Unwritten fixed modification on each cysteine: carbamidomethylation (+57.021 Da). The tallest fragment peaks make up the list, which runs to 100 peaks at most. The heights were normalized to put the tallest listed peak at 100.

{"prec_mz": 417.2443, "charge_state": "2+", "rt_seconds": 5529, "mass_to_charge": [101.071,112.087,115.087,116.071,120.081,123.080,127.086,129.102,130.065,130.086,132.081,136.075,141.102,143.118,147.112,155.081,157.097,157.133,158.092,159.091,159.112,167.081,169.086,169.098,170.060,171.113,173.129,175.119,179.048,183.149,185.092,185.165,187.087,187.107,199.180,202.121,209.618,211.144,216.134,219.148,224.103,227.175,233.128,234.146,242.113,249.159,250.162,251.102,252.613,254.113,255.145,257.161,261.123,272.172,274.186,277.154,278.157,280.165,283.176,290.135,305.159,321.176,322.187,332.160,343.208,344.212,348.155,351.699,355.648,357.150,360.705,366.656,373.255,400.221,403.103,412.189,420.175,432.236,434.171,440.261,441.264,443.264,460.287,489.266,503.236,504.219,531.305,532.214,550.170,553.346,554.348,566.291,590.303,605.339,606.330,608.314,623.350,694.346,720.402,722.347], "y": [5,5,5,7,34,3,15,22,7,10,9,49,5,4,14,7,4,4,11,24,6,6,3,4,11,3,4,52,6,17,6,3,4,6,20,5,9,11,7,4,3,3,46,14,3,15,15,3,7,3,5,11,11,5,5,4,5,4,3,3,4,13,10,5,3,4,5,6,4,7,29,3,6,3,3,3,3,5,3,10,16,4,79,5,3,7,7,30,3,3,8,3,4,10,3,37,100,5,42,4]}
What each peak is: y1 +R (175.12), y2 +V (274.19), y3 +V (373.26), y4 +S (460.29), y5 +Y (623.35), y6 +P (720.40), y6^2 (360.71), b2 +LP (211.14), y1-NH3 (158.09), y2-NH3 (257.16), y4-NH3 (443.26), y5-H2O (605.34), y6-H2O^2 (351.70), a2 (183.15), PYS internal (348.16), R-NH3 immonium (112.09), Y immonium (136.08)
What it could be:
#1 LPYSVVR, likely
#2 IPYSVVR, long shot
The I/L forms fit the peaks equally well.
Precursor neutral mass: 832.474 Da

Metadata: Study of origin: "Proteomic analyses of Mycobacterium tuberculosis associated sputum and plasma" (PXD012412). The study covers Mycobacterium tuberculosis and Homo sapiens. Proteins digested by filter-aided sample preparation (FASP) with trypsin; shotgun LC-MS/MS on an Ultimate 3000 nano-LC coupled to a Q Exactive mass spectrometer, data-dependent acquisition. Experimental condition: extract: FASP tryptic digest. Digest: trypsin. Tandem mass spectra were obtained on Q Exactive by means of HCD fragmentation.